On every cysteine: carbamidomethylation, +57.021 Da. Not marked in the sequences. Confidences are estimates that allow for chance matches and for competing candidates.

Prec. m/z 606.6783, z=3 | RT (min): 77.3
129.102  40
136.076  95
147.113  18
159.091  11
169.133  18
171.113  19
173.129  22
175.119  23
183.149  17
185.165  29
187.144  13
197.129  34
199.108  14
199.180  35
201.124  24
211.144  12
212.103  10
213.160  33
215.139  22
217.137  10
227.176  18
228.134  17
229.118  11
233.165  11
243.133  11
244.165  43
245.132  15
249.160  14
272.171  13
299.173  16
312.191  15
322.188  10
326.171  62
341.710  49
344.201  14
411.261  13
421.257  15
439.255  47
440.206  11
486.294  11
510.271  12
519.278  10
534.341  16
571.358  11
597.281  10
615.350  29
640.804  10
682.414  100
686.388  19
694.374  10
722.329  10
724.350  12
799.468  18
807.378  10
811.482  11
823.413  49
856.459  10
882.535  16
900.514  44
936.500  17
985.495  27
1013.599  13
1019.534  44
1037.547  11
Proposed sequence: VIAHICEITVPVEIPK - 99%
Molecular formula: C83H140N20O23S; Calculated mass: 1817.0121 Da; Mass error: +0.5 ppm; Backbone bonds with an ion: 11 of 15; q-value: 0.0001; Protein match: FtsJ cell division protein (GL50803_0016993, A8BBN3); Position in protein: 383-398; Organism: Giardia intestinalis; Residues whose order the peaks leave open: V1-I2, A3-H4, P11-V12, E13-I14
Ions assigned: 129.10 y1-H2O | 147.11 y1 | 185.17 a2 | 213.16 b2 | 244.17 y2 | 322.19 IAH internal | 326.17 PVE internal | 341.71 y6++ | 411.26 ITVP internal | 421.26 b4 | 439.26 PVEI internal | 486.29 y4 | 510.27 b9-H2O++ | 519.28 b9++ | 534.34 b5 | 682.41 y6 | 694.37 b6 | 823.41 b7 | 882.54 y8 | 936.50 b8 | 1019.53 b9-H2O | 1037.55 b9

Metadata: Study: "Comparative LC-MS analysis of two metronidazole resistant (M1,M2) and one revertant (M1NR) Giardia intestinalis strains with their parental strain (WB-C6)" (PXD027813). The specimen is from Giardia lamblia ATCC 50803. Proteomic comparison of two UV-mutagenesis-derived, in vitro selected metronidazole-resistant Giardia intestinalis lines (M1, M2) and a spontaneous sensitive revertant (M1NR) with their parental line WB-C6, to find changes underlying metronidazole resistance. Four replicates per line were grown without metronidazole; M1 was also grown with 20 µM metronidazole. Trophozoites grown to 80% confluence in TYI-S-33, PBS-washed pellets lysed in octyl glucopyranoside/6 M urea, reduced, alkylated, on-filter trypsin digest; label-free 150 min C18 reversed-phase gradient on Q Exactive Plus Orbitrap. Experimental condition: material: trophozoite cells; medium: TYI-S-33; strain: WB-C6; genotype: parental, metronidazole sensitive. Proteolysis: trypsin. Instrument and fragmentation method: Q Exactive Plus, HCD.